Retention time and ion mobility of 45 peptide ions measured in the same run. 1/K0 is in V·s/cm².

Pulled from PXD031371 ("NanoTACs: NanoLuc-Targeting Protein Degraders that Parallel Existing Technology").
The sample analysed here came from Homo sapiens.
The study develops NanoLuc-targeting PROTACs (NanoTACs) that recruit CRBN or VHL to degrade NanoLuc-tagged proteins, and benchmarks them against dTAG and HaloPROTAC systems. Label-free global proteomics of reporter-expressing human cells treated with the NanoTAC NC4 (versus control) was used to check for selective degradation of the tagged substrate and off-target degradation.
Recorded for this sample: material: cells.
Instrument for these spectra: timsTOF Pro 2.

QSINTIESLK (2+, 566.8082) RT 55.4 min; 1/K0 = 0.857
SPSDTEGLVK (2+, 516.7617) RT 39.2 min; 1/K0 = 0.819
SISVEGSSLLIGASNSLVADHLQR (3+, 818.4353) RT 96.6 min; 1/K0 = 1.074
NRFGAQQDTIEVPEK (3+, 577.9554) RT 52.7 min; 1/K0 = 0.804
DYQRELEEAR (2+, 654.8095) RT 46.6 min; 1/K0 = 0.946
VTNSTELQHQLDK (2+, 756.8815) RT 40.6 min; 1/K0 = 1.006
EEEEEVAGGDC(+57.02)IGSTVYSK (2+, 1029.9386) RT 63.2 min; 1/K0 = 1.131
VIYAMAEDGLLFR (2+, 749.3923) RT 97.9 min; 1/K0 = 1.002
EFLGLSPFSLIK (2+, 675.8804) RT 108.5 min; 1/K0 = 0.961
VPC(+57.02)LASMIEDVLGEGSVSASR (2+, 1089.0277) RT 114.5 min; 1/K0 = 1.195
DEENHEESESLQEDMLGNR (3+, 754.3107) RT 63.8 min; 1/K0 = 0.891
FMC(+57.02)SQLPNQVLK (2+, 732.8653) RT 74.0 min; 1/K0 = 0.983
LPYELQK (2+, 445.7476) RT 49.6 min; 1/K0 = 0.810
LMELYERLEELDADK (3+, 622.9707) RT 94.9 min; 1/K0 = 0.849
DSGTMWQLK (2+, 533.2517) RT 66.7 min; 1/K0 = 0.842
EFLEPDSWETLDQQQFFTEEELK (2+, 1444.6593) RT 108.8 min; 1/K0 = 1.369
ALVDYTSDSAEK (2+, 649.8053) RT 49.8 min; 1/K0 = 0.923
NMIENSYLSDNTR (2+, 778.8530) RT 63.3 min; 1/K0 = 0.995
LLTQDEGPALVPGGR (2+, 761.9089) RT 69.4 min; 1/K0 = 1.022
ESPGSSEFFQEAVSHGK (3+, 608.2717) RT 65.7 min; 1/K0 = 0.796
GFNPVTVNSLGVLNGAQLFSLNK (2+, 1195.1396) RT 109.2 min; 1/K0 = 1.288
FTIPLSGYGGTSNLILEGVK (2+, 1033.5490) RT 104.6 min; 1/K0 = 1.188
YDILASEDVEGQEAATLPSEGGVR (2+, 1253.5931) RT 90.2 min; 1/K0 = 1.295
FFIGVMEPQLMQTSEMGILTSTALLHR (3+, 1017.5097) RT 114.0 min; 1/K0 = 1.147
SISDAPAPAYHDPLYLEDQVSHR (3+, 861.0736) RT 77.7 min; 1/K0 = 0.966
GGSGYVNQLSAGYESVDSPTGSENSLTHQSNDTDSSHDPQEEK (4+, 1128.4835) RT 73.0 min; 1/K0 = 1.080
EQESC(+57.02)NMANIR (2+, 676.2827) RT 41.0 min; 1/K0 = 0.912
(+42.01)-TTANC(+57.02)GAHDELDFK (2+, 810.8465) RT 59.0 min; 1/K0 = 1.055
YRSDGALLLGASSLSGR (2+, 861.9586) RT 72.9 min; 1/K0 = 1.040
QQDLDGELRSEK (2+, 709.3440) RT 40.3 min; 1/K0 = 0.973
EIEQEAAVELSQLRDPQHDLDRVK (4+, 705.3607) RT 86.0 min; 1/K0 = 0.909
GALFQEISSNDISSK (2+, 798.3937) RT 78.2 min; 1/K0 = 1.046
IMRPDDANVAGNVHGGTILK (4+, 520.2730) RT 60.0 min; 1/K0 = 0.838
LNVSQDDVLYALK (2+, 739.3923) RT 88.3 min; 1/K0 = 1.042
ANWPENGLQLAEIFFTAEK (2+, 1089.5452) RT 115.5 min; 1/K0 = 1.197
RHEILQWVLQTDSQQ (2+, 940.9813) RT 88.2 min; 1/K0 = 1.067
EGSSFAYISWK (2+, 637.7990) RT 82.6 min; 1/K0 = 0.893
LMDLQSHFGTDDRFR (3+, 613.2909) RT 69.8 min; 1/K0 = 0.868
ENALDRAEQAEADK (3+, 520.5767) RT 47.4 min; 1/K0 = 0.795
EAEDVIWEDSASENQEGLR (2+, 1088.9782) RT 79.7 min; 1/K0 = 1.144
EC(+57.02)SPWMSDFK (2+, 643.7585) RT 74.3 min; 1/K0 = 0.919
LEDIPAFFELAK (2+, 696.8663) RT 108.9 min; 1/K0 = 0.964
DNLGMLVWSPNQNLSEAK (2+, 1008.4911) RT 96.7 min; 1/K0 = 1.150
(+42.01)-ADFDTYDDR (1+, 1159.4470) RT 68.2 min; 1/K0 = 1.531
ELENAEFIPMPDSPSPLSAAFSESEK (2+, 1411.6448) RT 106.6 min; 1/K0 = 1.356